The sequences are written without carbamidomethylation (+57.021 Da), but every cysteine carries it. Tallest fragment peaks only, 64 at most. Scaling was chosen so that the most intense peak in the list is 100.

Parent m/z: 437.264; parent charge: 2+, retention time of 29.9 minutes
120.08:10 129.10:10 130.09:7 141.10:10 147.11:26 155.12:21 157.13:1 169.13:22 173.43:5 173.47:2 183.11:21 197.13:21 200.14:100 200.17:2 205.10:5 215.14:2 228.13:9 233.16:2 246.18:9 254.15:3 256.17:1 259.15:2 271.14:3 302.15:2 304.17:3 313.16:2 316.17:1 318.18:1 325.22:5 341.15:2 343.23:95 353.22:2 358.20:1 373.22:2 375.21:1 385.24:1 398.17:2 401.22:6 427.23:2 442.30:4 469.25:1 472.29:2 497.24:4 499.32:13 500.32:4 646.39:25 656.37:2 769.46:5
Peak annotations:
imm F: 120.08
y1-H2O+: 129.10
y1-NH3+: 130.09
y1+: 147.11
int VP-CO: 169.13
int VP: 197.13
a2+: 200.14
int FG: 205.10
b2+: 228.13
y2+: 246.18
int GVP: 254.15
int FGV: 304.17
int IFG: 318.18
y3-H2O+: 325.22
y3+: 343.23
int GVPV: 353.22
b3+: 375.21
int FGVP: 401.22
y4+: 442.30
y5+: 499.32
y6+: 646.39
ID: NIFGVPVK, near certain, 99%
PTMs: none
Chemical formula: C42H68N10O10
Cleavages seen: 6 of 7
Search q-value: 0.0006
Residues the ladder does not order: N1-I2

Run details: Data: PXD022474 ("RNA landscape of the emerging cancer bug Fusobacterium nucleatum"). The biological material was derived from Fusobacterium nucleatum subsp. nucleatum ATCC 23726. Sample conditions: strain: ATCC 23726. Enzyme used for proteolysis: trypsin. MS/MS on Orbitrap Fusion, fragmentation by HCD.